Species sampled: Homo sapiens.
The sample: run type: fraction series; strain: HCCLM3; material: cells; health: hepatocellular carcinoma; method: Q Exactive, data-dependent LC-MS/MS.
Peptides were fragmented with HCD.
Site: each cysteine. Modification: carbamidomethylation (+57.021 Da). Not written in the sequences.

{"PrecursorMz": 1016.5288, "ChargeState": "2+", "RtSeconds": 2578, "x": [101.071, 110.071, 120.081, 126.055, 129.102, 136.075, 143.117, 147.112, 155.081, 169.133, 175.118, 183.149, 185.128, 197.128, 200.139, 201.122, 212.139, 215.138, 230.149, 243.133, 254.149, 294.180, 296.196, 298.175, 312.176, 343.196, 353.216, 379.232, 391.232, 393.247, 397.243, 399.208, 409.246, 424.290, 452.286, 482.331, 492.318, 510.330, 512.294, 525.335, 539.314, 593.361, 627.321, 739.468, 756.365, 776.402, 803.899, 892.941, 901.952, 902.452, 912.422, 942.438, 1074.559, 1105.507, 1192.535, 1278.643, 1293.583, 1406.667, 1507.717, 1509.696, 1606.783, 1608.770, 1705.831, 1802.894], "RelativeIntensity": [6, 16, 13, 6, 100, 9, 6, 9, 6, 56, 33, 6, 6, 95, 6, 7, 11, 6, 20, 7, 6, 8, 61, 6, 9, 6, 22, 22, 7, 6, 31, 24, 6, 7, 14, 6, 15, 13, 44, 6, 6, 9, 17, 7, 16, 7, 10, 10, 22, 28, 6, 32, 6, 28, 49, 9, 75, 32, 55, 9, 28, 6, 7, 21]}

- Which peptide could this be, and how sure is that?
  TKPVVTLTSYWEDISHR
ID confidence: 0.99

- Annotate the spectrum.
  110.07 Imm-H
136.08 Imm-Y
169.13 int(PV-CO)
175.12 y1+
197.13 int(PV)
201.12 int(VT)
212.14 b2-H2O+
215.14 int(TL)
230.15 b2+
296.20 int(PVV)
312.18 y2+
397.24 int(PVVT)
399.21 y3+
409.25 b4-NH3+
424.29 int(KPVV)
510.33 int(PVVTL)
512.29 y4+
525.34 b5+
627.32 y5+
739.47 b7+
756.37 y6+
803.90 y13++
892.94 y15-H2O++
901.95 y15++
902.45 y15++ 13C
942.44 y7+
1105.51 y8+
1192.54 y9+
1293.58 y10+
1406.67 y11+
1507.72 y12+
1606.78 y13+
1705.83 y14+
1802.89 y15+

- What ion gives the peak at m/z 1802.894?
  At m/z 1802.894: y15+, corresponding to the last 15 residues (PVVTLTSYWEDISHR), charge 1+.

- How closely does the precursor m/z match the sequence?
  Theoretical m/z 1016.5285; mass error +0.2 ppm.

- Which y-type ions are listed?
  y1, y2, y3, y4, y5, y6, y7, y8, y9, y10, y11, y12, y13, y14 and y15.